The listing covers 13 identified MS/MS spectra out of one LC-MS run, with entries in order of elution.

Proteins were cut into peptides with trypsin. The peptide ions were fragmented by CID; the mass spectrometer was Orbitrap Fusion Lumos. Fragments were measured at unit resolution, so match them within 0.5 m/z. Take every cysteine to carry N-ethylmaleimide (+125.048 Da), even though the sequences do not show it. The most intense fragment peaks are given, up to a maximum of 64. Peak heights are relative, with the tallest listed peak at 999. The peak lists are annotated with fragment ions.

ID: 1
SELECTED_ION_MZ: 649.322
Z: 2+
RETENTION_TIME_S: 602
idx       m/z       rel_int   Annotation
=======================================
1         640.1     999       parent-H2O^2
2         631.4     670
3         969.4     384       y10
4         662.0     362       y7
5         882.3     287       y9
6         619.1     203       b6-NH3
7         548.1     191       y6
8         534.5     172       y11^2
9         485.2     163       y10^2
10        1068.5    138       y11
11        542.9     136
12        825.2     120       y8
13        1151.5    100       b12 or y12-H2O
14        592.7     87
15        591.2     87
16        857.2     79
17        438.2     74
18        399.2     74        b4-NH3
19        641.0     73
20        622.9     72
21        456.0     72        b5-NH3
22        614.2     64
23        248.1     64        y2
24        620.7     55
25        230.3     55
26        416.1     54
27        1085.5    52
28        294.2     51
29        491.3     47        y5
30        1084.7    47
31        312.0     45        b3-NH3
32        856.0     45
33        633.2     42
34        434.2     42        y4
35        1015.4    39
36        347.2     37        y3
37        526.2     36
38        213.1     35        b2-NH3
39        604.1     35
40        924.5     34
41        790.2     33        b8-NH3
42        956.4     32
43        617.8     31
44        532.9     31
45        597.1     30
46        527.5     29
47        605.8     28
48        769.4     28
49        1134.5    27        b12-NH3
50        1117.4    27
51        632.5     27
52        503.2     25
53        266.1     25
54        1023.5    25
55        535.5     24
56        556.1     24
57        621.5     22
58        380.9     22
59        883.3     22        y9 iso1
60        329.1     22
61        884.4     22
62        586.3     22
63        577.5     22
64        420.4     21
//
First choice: QTVSGYNGGSVTK
Chance of being right: 99%

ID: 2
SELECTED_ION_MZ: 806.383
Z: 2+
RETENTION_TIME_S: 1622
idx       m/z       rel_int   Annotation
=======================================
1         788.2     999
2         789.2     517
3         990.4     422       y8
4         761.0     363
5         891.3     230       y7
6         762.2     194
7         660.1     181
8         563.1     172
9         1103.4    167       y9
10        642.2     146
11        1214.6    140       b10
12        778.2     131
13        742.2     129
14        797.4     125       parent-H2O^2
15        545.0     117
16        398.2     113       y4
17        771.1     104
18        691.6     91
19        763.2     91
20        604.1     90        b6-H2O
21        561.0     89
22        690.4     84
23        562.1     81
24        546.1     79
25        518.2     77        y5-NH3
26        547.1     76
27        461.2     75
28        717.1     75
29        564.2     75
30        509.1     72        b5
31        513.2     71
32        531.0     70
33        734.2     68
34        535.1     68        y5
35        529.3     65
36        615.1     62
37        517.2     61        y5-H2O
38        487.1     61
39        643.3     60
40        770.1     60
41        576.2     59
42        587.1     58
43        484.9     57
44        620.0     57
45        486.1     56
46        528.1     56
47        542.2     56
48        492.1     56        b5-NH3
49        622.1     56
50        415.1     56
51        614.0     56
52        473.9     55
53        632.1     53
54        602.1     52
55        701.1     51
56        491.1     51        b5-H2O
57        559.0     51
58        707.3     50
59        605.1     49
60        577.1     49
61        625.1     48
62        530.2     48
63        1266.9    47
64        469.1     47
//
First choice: SGSNYIVQCHPGPK
Chance of being right: 99%

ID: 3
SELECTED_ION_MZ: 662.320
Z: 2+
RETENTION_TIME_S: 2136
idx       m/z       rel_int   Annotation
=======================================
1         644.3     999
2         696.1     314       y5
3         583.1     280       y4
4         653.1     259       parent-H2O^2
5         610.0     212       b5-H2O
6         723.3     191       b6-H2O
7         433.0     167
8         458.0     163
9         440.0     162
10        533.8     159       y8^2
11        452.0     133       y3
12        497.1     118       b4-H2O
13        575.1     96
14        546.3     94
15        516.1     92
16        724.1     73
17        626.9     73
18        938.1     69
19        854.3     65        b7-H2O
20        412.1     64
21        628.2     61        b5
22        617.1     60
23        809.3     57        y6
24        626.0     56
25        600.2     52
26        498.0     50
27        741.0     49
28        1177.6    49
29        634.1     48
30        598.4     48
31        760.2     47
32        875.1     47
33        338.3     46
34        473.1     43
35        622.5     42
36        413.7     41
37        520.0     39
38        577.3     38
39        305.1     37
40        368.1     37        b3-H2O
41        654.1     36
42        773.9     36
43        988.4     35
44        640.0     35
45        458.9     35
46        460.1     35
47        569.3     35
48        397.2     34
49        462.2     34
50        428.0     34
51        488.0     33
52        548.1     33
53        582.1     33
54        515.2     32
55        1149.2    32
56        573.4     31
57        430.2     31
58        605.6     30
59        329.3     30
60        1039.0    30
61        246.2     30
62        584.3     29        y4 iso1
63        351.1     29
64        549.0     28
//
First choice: EQQEILMNYR
Chance of being right: 99%

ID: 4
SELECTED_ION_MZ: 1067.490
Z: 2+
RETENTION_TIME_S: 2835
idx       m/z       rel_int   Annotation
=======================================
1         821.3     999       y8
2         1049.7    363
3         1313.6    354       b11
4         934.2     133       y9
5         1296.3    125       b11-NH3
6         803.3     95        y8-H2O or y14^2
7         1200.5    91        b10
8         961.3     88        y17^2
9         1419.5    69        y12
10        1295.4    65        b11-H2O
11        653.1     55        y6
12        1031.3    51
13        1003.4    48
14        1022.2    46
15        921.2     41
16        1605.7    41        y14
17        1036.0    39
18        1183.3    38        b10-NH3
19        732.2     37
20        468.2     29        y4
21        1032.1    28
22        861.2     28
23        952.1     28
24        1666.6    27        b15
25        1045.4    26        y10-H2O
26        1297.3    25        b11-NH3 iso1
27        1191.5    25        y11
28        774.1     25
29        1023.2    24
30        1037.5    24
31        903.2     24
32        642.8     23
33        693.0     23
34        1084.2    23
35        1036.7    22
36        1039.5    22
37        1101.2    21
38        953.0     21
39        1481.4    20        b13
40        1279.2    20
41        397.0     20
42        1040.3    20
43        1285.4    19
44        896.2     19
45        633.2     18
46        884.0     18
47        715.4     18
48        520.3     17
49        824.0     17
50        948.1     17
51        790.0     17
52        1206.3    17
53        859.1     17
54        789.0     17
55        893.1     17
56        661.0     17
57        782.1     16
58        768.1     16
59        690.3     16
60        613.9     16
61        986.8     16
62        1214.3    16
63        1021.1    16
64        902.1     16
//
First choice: VISNDGECQEIPAGQASYK
Chance of being right: 99%

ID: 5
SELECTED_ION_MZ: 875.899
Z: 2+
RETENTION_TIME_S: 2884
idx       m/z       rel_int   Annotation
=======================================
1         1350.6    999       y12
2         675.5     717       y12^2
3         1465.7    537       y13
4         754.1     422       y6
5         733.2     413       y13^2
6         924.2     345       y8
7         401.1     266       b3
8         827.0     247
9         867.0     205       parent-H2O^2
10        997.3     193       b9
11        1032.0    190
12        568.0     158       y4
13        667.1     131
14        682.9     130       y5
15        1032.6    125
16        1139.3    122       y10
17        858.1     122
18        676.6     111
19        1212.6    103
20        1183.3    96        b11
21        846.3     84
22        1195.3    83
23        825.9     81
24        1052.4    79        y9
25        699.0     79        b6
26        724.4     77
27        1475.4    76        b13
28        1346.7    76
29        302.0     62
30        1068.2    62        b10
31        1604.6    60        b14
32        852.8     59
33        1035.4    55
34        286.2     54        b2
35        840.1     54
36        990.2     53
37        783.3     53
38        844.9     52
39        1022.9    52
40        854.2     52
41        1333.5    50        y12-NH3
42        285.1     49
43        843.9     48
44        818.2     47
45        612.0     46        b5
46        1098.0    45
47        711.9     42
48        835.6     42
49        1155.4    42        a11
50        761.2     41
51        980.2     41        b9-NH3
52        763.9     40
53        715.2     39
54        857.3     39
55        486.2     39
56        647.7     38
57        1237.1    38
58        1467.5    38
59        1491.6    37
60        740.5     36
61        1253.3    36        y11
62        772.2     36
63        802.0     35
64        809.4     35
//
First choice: VWDPNSQGIADYEEK
Chance of being right: 99%

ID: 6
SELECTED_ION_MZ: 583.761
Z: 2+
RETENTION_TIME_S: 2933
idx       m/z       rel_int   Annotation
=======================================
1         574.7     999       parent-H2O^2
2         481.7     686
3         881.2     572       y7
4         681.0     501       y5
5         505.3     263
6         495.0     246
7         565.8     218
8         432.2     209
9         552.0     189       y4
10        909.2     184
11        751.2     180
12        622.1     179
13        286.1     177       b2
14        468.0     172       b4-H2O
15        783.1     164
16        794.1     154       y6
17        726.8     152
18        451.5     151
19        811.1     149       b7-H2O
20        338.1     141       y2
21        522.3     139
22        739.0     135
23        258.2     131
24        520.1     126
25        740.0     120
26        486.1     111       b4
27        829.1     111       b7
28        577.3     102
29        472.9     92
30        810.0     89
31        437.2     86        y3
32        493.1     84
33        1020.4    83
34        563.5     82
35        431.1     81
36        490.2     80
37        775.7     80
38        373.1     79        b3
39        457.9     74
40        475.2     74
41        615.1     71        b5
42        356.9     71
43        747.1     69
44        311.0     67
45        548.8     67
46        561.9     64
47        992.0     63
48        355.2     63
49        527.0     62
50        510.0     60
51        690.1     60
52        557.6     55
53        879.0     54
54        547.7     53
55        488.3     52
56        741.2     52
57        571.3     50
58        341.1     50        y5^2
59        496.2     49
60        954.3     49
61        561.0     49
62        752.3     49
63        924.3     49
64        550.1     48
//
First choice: GCSIEDVYR
Chance of being right: 99%

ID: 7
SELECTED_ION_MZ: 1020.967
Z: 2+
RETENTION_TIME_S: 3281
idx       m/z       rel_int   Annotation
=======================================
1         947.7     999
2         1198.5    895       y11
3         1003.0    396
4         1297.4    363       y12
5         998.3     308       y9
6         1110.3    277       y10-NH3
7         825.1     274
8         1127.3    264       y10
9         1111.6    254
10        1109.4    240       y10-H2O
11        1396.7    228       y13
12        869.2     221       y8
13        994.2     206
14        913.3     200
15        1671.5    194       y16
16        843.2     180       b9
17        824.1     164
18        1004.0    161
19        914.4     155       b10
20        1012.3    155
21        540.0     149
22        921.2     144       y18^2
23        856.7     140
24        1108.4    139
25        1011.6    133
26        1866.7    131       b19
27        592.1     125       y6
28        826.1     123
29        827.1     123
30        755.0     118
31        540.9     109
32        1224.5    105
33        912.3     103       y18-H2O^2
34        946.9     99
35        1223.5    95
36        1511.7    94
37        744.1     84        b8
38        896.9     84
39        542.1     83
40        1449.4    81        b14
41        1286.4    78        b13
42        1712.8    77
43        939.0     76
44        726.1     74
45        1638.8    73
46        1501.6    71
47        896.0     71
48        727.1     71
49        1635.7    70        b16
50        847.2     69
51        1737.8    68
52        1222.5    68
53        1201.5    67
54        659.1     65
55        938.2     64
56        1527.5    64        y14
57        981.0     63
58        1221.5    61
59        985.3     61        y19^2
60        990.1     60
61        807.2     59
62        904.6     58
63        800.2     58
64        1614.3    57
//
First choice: AQGIGSMVVAEENYGEGSSR
Chance of being right: 99%

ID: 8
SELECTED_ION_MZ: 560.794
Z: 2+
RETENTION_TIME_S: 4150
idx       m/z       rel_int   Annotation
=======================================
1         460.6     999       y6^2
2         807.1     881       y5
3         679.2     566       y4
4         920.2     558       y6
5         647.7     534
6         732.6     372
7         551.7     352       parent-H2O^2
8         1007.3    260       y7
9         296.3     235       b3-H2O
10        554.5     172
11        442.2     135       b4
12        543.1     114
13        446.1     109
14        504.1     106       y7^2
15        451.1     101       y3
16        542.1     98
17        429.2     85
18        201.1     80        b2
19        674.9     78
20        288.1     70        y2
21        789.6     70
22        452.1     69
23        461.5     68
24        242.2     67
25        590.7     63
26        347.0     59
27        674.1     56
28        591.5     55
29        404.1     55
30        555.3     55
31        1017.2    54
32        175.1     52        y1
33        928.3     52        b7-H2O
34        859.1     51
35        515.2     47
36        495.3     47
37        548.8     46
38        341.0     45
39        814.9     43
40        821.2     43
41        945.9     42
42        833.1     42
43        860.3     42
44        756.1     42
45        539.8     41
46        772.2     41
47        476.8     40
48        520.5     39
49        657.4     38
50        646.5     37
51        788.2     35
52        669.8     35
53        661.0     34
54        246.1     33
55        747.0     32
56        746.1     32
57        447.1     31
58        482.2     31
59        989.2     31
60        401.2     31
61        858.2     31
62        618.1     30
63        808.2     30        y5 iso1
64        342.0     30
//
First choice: LSIQCYLR
Chance of being right: 99%

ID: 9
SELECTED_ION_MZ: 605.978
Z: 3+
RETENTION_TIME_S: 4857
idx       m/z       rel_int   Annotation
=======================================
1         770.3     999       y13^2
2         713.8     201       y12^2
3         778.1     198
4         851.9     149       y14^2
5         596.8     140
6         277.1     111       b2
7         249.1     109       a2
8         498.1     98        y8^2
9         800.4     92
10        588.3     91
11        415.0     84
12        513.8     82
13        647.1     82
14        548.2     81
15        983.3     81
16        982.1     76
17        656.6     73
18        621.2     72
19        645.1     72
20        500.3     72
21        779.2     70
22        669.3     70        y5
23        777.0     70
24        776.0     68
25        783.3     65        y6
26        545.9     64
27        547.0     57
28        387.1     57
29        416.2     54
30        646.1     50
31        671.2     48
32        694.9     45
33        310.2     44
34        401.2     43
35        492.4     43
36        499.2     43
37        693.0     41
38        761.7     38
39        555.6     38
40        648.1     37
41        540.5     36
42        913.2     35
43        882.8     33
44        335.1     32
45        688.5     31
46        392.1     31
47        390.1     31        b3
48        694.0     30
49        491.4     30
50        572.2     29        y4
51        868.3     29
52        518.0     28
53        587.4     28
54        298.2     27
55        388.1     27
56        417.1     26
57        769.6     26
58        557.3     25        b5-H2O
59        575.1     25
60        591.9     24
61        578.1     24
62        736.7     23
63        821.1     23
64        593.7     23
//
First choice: IYLNAMDIVNPPYHR
Chance of being right: 99%

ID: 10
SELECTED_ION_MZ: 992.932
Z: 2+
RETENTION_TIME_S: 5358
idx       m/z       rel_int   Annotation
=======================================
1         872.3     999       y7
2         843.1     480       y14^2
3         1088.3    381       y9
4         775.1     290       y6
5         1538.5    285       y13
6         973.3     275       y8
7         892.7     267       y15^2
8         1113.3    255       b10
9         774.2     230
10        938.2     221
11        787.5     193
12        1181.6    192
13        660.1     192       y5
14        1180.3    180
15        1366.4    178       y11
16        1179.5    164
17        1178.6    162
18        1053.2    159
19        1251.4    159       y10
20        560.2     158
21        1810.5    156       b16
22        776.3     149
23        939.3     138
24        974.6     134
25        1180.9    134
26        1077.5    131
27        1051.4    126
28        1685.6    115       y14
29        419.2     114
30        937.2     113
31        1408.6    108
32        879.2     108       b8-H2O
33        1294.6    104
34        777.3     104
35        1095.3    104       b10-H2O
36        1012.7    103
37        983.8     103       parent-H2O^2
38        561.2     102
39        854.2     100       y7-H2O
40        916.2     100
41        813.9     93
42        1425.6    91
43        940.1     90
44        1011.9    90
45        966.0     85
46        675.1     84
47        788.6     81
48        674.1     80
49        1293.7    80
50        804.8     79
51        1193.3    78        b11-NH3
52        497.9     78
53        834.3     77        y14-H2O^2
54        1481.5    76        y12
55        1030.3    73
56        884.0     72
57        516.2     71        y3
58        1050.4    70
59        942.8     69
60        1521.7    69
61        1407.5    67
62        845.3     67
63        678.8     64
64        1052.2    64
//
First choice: LSVFGDDYDTPDGSCIR
Chance of being right: 99%

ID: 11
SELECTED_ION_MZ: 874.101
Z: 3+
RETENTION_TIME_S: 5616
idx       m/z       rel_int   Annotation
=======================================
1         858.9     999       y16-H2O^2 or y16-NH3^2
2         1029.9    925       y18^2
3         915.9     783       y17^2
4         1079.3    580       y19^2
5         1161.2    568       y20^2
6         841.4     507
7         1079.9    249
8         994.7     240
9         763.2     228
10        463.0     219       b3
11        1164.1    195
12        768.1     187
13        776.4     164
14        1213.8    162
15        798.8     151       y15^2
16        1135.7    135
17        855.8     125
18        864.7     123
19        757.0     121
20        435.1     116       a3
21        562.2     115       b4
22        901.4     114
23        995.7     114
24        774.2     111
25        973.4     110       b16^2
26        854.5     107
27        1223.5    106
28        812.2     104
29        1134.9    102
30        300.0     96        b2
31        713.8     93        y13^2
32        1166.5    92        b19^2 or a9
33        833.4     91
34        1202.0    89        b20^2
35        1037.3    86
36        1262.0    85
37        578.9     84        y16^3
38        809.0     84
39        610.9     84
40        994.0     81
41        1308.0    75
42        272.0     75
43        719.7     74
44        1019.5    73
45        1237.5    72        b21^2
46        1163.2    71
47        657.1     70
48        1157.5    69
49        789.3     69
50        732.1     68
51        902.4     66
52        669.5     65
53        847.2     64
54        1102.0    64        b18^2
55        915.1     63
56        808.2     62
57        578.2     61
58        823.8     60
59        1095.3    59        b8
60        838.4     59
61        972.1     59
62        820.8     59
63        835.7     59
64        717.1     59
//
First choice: CAYVCPHAVIRPVALTEEEAAK
Chance of being right: 99%

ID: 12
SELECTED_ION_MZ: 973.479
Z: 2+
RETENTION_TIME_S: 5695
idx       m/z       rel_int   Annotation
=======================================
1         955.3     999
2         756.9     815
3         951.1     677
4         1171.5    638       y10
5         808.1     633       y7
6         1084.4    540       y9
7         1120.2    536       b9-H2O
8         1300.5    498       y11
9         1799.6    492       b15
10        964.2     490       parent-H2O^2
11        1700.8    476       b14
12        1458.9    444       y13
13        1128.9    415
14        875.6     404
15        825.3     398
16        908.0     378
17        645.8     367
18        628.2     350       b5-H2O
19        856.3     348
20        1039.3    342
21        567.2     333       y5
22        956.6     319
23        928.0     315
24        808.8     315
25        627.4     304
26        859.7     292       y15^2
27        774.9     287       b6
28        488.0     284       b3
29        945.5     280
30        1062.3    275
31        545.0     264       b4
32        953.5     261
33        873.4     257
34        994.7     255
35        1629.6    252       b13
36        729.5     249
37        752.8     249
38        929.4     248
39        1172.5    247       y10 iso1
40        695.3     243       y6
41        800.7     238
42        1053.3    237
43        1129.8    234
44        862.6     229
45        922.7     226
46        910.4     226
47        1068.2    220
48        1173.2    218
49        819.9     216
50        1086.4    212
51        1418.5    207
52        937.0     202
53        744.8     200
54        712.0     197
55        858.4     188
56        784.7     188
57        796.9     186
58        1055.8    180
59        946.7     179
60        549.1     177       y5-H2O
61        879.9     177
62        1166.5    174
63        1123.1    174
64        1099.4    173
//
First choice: CMQGTESLYLQHLAVK
Chance of being right: 99%

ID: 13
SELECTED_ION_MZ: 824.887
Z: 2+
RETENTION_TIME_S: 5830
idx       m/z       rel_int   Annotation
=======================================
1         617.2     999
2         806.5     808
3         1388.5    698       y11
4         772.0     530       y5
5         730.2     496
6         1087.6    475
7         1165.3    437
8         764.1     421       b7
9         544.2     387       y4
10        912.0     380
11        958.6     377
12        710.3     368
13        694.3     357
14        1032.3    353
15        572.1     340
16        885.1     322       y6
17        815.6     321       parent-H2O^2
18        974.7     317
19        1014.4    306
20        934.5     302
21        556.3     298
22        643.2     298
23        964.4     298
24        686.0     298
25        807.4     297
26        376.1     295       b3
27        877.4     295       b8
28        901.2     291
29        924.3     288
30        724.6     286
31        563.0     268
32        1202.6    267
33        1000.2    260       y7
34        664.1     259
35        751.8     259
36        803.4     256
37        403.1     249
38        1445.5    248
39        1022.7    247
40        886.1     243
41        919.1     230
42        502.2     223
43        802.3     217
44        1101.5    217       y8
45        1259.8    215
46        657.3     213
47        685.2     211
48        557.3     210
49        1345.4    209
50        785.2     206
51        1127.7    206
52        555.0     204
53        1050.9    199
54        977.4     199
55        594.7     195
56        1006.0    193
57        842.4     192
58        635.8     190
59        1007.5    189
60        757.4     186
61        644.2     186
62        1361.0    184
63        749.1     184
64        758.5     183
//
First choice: FLDATTDICPNWK
Chance of being right: 99%